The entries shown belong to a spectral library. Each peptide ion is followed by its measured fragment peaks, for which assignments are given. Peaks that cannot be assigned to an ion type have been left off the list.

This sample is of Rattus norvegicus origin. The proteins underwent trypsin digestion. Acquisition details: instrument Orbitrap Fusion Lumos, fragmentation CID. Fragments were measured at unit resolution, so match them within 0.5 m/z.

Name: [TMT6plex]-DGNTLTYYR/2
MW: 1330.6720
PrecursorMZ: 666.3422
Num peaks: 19
321.19 9 y2-NH3
345.22 17 b1
358.18 21 y5 2+
484.14 7 y3-NH3
501.23 7 y3
516.18 8 b3
602.34 8 y4
617.34 11 b4
657.58 100 parent-H2O 2+
730.36 14 b5
813.37 17 b6-H2O
816.42 5 y6
831.42 27 b6
930.52 4 y7
966.51 4 a7
976.47 15 b7-H2O
987.54 38 y8
994.53 26 b7
1157.60 26 b8
Confidence: 99%

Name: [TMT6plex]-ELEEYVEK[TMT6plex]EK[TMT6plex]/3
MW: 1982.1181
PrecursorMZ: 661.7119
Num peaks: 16
359.15 26 b1
376.26 68 y1
377.19 18 y1 isotope
431.83 53 y3 2+
472.32 16 b2
505.30 30 y2
546.04 34 y5 2+
601.36 100 b3
627.43 49 y6 2+
691.95 38 y7 2+
730.44 34 b4
740.00 22 b8 2+
756.60 29 y8 2+
813.21 73 y9 2+
893.47 19 b5
1121.54 25 b7
Confidence: 99%

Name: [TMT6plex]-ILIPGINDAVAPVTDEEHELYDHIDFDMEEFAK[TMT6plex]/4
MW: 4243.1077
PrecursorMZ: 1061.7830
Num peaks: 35
447.35 5 y2
456.32 11 b2
533.39 8 b8 2+
569.43 42 b3
594.42 6 y3
723.54 14 b5 or y4
805.98 4 y11 2+
836.59 12 b6
852.41 8 y5
980.29 29 b17-H2O 2+ or y22 3+
983.58 7 y6
1000.70 17 b25 3+
1004.02 34 y23 3+
1037.02 12 y24 3+
1088.03 16 b27 3+
1098.64 4 y7
1131.81 9 b28 3+
1137.02 15 y27 3+
1174.84 17 y28 3+ or b29 3+
1199.22 4 y17 2+
1217.70 27 b10-H2O or b30 3+
1226.08 12 y30 3+
1235.78 13 b10
1245.66 6 y8
1266.87 19 b31 3+
1290.43 15 b32 3+
1306.86 17 b11
1317.85 6 b22 2+
1321.21 7 y19 2+
1360.73 11 y9
1371.83 11 y20 2+
1469.77 100 y22 2+
1505.42 44 y23 2+
1554.96 18 y24 2+
1590.43 5 y25 2+
Confidence: 99%

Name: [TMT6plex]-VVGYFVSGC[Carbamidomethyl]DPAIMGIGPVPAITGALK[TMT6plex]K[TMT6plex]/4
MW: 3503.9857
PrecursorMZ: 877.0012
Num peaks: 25
376.29 3 y1
428.32 2 b2
648.45 5 b4
741.50 10 b12 2+
776.97 100 y11 2+
795.44 2 b5
798.09 33 b13 2+
805.46 66 y12 2+
862.16 17 y13 2+
863.51 26 b14 2+
890.62 25 y14 2+
892.15 31 b15 2+
894.56 14 b6
895.57 6 b6 isotope
948.75 43 b16 2+
953.18 8 y24 3+
956.25 31 y15 2+
977.25 59 b17 2+
981.41 5 b7
1075.20 2 b19 2+
1198.64 2 b9
1313.71 5 b10
1481.77 3 b12
1594.82 3 b13
1595.80 3 b13 isotope
Confidence: 99%

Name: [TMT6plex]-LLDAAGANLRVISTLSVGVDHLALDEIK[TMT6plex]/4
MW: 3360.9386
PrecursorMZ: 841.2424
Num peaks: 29
376.31 19 y1
489.37 18 y2
571.42 16 b3
584.50 9 y8 2+
600.48 7 y3-H2O
618.43 30 y3
733.49 30 y4
734.46 10 y4 isotope
778.39 100 b21 3+
813.17 10 b14 2+ or y13 2+
816.12 86 b22 3+
823.51 9 b7-H2O
846.60 9 y5
869.48 9 y14 2+ or b15 2+
877.45 39 b24 3+
913.22 16 b16 2+
915.78 55 b25 3+
917.59 56 y6
918.56 18 y6 isotope
958.83 45 b26 3+
962.70 7 b17 2+
991.35 28 b18 2+
996.56 37 b27 3+
1007.59 9 y27 3+
1030.71 18 y7
1031.80 8 y7 isotope
1040.87 23 b19 2+
1069.93 15 y18 2+
1098.42 94 b20 2+
Confidence: 99%